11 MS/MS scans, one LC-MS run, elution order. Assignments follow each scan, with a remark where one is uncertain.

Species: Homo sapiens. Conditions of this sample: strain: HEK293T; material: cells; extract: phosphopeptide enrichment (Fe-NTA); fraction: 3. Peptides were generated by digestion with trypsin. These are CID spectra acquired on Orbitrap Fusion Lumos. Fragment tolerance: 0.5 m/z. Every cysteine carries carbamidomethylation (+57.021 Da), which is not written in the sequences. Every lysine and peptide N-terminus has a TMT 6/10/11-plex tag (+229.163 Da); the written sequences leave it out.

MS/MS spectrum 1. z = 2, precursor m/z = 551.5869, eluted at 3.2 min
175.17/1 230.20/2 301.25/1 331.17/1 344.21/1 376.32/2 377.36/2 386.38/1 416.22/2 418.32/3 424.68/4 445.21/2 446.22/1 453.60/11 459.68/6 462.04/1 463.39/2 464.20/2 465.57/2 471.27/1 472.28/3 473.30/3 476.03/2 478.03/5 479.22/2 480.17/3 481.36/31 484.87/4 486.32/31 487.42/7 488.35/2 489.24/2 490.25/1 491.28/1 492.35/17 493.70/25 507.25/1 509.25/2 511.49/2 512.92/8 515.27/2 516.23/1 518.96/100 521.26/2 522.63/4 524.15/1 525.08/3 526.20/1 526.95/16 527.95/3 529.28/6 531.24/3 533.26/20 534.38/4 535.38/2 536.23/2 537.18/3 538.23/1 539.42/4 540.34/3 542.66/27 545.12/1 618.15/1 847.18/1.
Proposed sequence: none found

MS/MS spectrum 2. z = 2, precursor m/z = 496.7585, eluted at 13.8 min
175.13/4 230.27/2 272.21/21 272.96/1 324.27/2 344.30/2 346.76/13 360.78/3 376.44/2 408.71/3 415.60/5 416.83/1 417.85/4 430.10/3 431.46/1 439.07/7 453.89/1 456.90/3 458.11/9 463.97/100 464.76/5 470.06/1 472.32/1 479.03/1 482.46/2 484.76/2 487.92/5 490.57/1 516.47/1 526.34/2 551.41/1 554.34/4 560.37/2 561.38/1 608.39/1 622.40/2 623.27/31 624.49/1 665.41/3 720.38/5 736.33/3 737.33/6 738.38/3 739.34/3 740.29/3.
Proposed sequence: GGPLS[+79.9663]PR
Chance of being right: 95%
Error: -3.1 ppm
Protein: Trinucleotide repeat-containing gene 18 protein (TNRC18, O15417)
Peak labels:
175.13	y1
272.21	y2
439.07	y3
344.30	b2
554.34	b4
551.41	y5-H3PO4
608.39	y6-H3PO4
623.27	b5-H3PO4
720.38	b6-H3PO4
526.34	a4
487.92	precursor-H2O++

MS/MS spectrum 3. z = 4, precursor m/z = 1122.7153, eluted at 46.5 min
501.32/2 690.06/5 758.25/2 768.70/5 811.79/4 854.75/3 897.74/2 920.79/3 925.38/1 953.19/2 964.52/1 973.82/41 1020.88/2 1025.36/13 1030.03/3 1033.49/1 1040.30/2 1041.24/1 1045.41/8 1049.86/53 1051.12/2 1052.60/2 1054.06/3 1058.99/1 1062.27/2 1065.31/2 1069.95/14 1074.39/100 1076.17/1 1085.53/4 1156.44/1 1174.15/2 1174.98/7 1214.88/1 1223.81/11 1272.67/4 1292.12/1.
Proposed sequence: no peptide assigned

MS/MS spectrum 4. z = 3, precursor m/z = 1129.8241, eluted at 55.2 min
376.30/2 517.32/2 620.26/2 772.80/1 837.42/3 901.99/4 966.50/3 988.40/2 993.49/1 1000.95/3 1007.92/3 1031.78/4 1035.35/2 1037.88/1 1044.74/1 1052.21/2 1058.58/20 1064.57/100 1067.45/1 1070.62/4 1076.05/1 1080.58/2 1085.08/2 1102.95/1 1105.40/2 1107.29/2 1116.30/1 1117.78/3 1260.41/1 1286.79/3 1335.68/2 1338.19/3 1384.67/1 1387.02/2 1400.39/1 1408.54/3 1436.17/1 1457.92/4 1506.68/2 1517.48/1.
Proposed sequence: SSLPVTEDEKEEES[+79.9663]S[+79.9663]EEEDEDK
Chance of being right: 99%
Error: -4.9 ppm
Protein: AT-rich interactive domain-containing protein 4A (ARID4A, P29374)
Peak labels:
620.26	y3
1338.19	y17++
1058.58	b8
837.42	b11++
901.99	b12++
966.50	b13++
1105.40	y7-NH3
1000.95	b14-H3PO4++
1335.68	b19-H3PO4++
1457.92	b21-H3PO4++

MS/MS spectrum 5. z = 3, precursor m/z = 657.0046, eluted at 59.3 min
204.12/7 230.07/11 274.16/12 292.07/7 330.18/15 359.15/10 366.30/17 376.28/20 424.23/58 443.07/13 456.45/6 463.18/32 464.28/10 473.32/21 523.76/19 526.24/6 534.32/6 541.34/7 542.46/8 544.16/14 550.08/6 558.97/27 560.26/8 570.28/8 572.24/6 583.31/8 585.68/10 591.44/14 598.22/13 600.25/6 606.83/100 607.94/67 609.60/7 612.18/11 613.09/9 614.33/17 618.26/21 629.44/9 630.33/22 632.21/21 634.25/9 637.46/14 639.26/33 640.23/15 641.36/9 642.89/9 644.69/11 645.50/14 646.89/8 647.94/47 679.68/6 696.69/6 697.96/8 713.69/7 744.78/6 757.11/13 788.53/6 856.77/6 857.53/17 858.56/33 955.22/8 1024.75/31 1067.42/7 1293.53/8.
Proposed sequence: no confident match

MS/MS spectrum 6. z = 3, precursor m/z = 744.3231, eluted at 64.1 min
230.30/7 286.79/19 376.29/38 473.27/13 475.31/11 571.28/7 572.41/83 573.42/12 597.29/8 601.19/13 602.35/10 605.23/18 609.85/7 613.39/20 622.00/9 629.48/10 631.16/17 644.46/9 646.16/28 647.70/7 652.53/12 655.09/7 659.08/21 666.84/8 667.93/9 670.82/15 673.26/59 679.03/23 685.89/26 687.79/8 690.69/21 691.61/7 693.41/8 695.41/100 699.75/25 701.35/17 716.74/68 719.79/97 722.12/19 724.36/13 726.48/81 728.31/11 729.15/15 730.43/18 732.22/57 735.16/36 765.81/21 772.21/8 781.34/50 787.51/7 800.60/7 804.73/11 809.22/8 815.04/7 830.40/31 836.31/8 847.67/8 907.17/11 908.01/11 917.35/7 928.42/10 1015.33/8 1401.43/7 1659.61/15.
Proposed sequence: TYEWS[+79.9663]S[+79.9663]EEEEPVK
Chance of being right: 45%
Next best: T[+79.9663]YEWSS[+79.9663]EEEEPVK (20%); T[+79.9663]YEWS[+79.9663]SEEEEPVK (20%)
Same sequence; the site is what is uncertain.
Protein: Atlastin-1 (ATL1, Q8WXF7)
Peak labels (top candidate):
376.29	y1
475.31	y2
572.41	y3
286.79	y3++
804.73	y10++
809.22	b4
1401.43	b8
765.81	b9++
1659.61	b10
928.42	b12++
605.23	b3-H2O
652.53	b8-H3PO4++
716.74	b9-H3PO4++
781.34	b10-H3PO4++
701.35	y4 or b8++
830.40	y5 or b10++
573.42	y3 isotope

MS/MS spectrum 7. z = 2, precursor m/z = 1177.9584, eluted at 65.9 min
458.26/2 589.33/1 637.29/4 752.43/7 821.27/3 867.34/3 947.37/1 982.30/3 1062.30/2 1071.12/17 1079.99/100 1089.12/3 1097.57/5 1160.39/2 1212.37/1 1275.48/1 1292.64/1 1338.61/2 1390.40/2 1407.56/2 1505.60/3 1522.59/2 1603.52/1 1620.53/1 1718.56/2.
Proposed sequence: VEMYS[+79.9663]GS[+79.9663]DDDDDFNK
Chance of being right: 80%
Next best: VEMY[+79.9663]SGS[+79.9663]DDDDDFNK (10%); VEMY[+79.9663]S[+79.9663]GSDDDDDFNK (5%)
Same sequence; the site is what is uncertain.
Protein: Eukaryotic translation initiation factor 5B (EIF5B, O60841)
Peak labels (top candidate):
637.29	y3
867.34	y5
982.30	y6
1097.57	y7
458.26	b2
589.33	b3
1718.56	b12
1338.61	y10-H3PO4
821.27	b5-H3PO4
1160.39	b8-H3PO4
1275.48	b9-H3PO4
1390.40	b10-H3PO4
1620.53	b12-H3PO4

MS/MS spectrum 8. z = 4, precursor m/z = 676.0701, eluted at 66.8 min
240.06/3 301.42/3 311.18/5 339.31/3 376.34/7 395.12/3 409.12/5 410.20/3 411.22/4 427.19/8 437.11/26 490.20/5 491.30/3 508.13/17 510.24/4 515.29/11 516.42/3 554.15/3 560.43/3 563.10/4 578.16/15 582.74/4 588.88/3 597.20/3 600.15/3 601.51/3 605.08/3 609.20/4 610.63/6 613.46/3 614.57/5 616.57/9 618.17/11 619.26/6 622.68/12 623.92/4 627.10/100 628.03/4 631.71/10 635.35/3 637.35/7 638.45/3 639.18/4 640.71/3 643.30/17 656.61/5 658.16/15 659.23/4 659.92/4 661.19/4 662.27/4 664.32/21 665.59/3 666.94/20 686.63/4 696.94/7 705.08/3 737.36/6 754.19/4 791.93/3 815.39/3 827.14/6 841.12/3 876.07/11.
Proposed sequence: unknown

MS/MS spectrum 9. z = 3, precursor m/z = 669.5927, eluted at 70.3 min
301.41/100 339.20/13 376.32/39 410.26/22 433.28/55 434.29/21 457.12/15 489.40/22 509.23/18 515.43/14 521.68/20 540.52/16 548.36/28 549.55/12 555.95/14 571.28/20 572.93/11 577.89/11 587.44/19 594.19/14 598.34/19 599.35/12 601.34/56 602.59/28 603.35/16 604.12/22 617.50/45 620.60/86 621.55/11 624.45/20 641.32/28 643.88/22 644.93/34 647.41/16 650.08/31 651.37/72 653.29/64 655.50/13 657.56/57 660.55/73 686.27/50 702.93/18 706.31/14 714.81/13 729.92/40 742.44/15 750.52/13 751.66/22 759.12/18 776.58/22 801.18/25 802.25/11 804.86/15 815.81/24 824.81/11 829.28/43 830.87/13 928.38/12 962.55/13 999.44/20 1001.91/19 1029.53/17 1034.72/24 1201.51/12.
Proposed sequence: no peptide assigned

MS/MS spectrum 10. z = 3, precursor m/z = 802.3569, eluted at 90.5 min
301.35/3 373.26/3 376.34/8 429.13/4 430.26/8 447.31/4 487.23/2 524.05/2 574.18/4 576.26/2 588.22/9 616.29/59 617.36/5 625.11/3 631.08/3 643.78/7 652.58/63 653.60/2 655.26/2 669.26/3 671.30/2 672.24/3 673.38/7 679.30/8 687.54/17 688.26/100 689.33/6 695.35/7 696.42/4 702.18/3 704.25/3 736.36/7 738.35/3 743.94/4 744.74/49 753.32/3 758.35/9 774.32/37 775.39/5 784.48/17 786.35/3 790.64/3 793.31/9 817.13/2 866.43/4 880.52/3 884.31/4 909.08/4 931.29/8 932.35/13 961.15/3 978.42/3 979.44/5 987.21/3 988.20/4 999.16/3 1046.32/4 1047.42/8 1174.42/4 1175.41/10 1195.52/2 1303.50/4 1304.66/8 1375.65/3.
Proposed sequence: unknown

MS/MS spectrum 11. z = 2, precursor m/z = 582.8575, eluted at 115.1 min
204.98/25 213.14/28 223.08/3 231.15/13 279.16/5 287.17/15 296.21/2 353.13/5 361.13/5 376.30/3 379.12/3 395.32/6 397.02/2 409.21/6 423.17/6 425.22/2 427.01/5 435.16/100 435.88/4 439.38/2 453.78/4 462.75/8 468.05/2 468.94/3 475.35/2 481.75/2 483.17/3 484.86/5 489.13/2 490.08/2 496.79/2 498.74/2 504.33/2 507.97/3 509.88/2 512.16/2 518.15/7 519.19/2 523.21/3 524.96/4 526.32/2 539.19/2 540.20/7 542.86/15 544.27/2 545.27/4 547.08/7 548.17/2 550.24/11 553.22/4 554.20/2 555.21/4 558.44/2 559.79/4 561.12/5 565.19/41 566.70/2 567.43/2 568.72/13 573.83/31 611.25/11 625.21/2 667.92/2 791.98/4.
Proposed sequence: unknown